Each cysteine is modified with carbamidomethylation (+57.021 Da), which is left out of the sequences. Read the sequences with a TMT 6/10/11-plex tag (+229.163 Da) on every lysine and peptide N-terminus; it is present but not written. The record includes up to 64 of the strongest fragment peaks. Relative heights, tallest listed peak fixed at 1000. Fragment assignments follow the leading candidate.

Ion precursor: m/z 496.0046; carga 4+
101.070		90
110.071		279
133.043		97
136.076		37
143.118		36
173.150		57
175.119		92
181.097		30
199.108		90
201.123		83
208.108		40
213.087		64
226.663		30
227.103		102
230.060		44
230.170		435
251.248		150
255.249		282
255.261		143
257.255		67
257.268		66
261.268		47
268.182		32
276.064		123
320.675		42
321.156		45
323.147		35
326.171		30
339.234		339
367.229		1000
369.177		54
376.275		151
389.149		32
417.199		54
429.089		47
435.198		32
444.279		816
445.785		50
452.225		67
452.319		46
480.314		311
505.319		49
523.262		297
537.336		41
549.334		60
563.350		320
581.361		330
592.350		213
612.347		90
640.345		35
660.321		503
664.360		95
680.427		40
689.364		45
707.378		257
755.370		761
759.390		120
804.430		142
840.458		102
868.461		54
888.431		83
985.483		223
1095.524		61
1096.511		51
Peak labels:
mz,ion
101.070,immonium Q
110.071,immonium H
133.043,immonium C(cam)
136.076,immonium Y
175.119,y1
199.108,PE-CO internal
227.103,PE internal
230.170,cleaved tag
276.064,CD internal
320.675,b3^2+
321.156,y2-NH3
323.147,HAN internal
326.171,PEV internal
339.234,a1
367.229,b1
389.149,ICD internal
435.198,y3-NH3
452.225,y3
452.319,a2
480.314,b2
523.262,y4
612.347,a3
640.345,b3
660.321,y5
755.370,b4
759.390,y6
840.458,a5
868.461,b5
888.431,y7
985.483,y8
1095.524,y9-H2O
1096.511,y9-NH3
Call: HICDIQPEVHANYR (confidence 99%)
Modified residues: only the fixed ones; Theoretical neutral mass: 1979.9839 Da; Precursor error: +2.7 ppm; Bonds covered: 12 of 13; Source protein: V-type proton ATPase subunit G (A0A3Q2DL36); Species: Cyprinodon variegatus; Stretches of unproven order: N12-Y13
Probable second peptide in the scan: HLTVPDSEK, 3+, precursor 495.29. Ions: y1 376.275, y2 505.319, b3 581.361, y3 592.350, b4 680.427, y4 707.378, y5 804.430

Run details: Species sampled: Cyprinodon variegatus. Cleaved with trypsin. Instrument | LTQ Orbitrap Elite.